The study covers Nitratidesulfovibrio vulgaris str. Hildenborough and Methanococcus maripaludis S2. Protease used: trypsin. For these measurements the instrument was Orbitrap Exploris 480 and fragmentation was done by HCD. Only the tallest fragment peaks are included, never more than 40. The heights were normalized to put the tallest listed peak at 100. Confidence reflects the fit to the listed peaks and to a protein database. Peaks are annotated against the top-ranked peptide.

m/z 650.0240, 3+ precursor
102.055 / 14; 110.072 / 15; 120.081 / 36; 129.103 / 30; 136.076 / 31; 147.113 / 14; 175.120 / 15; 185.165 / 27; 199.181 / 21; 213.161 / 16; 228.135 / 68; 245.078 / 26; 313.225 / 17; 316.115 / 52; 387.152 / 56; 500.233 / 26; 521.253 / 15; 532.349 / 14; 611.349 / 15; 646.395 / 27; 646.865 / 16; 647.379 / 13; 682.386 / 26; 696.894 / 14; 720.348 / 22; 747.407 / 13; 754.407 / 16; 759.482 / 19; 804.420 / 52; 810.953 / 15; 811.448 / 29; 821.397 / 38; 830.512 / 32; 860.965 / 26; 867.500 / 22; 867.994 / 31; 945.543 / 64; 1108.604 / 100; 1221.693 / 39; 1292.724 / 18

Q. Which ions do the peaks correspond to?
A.
147.113	y1
532.349	y5
646.395	y6
759.482	y7
830.512	y8
945.543	y9
1108.604	y10
1221.693	y11
611.349	y11^2+
1292.724	y12
646.865	y12^2+
682.386	y13^2+
804.420	y15^2+
860.965	y16^2+
228.135	b3
129.103	y1-18
245.078	internal DE
316.115	internal DEA
387.152	internal DEAA
102.055	E immonium
136.076	Y immonium

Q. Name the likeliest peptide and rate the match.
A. GGLIDEAALYDALNSGKIK (prob. 0.99)

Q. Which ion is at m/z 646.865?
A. The ion observed at m/z 646.865 is y12^2+. It represents the last 12 residues (ALYDALNSGKIK), charge 2+.

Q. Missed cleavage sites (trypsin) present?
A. n = 1; after K17.

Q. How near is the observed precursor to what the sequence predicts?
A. Theoretical m/z 650.0177; mass error +9.7 ppm.